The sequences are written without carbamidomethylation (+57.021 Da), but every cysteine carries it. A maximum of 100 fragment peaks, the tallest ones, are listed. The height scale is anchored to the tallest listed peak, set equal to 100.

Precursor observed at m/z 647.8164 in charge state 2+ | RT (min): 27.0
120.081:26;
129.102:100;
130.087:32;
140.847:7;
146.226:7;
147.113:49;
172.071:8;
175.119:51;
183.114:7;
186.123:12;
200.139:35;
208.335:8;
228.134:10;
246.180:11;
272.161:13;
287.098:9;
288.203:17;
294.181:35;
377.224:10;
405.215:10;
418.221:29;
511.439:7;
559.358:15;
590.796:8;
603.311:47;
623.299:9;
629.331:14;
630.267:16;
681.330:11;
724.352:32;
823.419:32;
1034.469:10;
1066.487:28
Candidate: NGDGKVTAEEFK
Reliability: confident, 99%
Close rivals: none in contention
Mods: none | Error: -1.4 ppm | Share of listed intensity explained: 51% | Cleavages seen: 8 of 11 | Observed mass: 1293.618 Da | Residues whose order the peaks leave open: G4-K5, A8-E10
Assignments: 120.081 -> imm(F) | 129.102 -> y1-H2O+ | 130.087 -> y1-NH3+ | 147.113 -> y1+ | 172.071 -> b2+ | 272.161 -> int. VTA | 287.098 -> b3+ | 294.181 -> y2+ | 405.215 -> y3-H2O+ | 590.796 -> y11++ | 623.299 -> y5+ | 724.352 -> y6+ | 823.419 -> y7+

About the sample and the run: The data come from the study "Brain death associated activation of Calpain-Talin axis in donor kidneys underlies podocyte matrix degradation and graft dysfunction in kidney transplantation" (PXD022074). The analysed material came from Homo sapiens. The study asks whether proteolytic degradation of podocyte cytoskeletal proteins in kidneys donated after brain death relates to post-transplant graft dysfunction. Pooled donor kidney biopsies from suboptimal and good outcome groups were separated by SDS-PAGE, and gel lanes were cut into slices for protein topography and migration analysis (PROTOMAP). Each pool was run in two aliquot lanes. Sample details: run type: fraction series; material: kidney cortex biopsy, pooled; fraction: gel slice 10. The peptides come from proteins digested with trypsin. These spectra were measured on Q Exactive HF.